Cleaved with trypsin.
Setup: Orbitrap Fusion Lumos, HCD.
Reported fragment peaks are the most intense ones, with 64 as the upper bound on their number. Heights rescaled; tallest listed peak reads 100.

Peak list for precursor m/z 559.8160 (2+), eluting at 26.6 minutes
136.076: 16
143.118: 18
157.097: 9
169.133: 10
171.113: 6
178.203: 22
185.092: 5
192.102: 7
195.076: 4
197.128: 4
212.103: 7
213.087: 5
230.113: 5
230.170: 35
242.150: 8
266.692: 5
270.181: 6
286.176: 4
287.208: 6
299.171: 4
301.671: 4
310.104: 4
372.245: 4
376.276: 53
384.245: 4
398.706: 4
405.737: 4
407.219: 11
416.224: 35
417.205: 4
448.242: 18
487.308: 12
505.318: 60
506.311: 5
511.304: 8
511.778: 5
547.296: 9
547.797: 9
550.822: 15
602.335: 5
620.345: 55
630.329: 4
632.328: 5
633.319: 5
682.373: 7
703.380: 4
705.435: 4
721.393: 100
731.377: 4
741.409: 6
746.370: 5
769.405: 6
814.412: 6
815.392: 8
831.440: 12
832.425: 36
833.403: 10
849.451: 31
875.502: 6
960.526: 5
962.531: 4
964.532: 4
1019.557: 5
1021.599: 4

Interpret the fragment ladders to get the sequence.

Taking the precursor at m/z 559.8160 with its charge of 2+, we get a neutral mass of 1117.617 Da.

y ions: C-terminus first, starting mass water plus a proton (19.018):
y1 376.276: +357.258 = K(+229.16)
y2 505.318: +129.042 = E
y3 620.345: +115.027 = D
y4 721.393: +101.048 = T
y5 849.451: +128.058 = Q
y6 962.531: +113.080 = L/I
y7 1019.557: +57.026 = G
End of the y ladder to MH+: 99.07 = V

b ladder (N-terminus first), start = proton (1.007):
b ion 157.097: +156.090 = a gap that could be R, or G + V
b ion 270.181: +113.084 = L/I

VGIQTDEK[+229.1629] is the matched peptide, and its calculated mass is 1117.618 Da. Telling L from I takes more than these masses.

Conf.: 99%
Identified fragments:
m/z 143.118: int GI-CO
m/z 157.097: b_2+
m/z 171.113: int GI
m/z 212.103: int QT-H2O
m/z 230.113: int QT
m/z 230.170: cleaved tag
m/z 242.150: int IQ
m/z 270.181: b_3+
m/z 299.171: int GIQ
m/z 376.276: y_1+
m/z 416.224: y_5-H2O++
m/z 487.308: y_2-H2O+
m/z 505.318: y_2+
m/z 602.335: y_3-H2O+
m/z 620.345: y_3+
m/z 703.380: y_4-H2O+
m/z 721.393: y_4+
m/z 831.440: y_5-H2O+
m/z 832.425: y_5-NH3+
m/z 849.451: y_5+
m/z 962.531: y_6+
m/z 1019.557: y_7+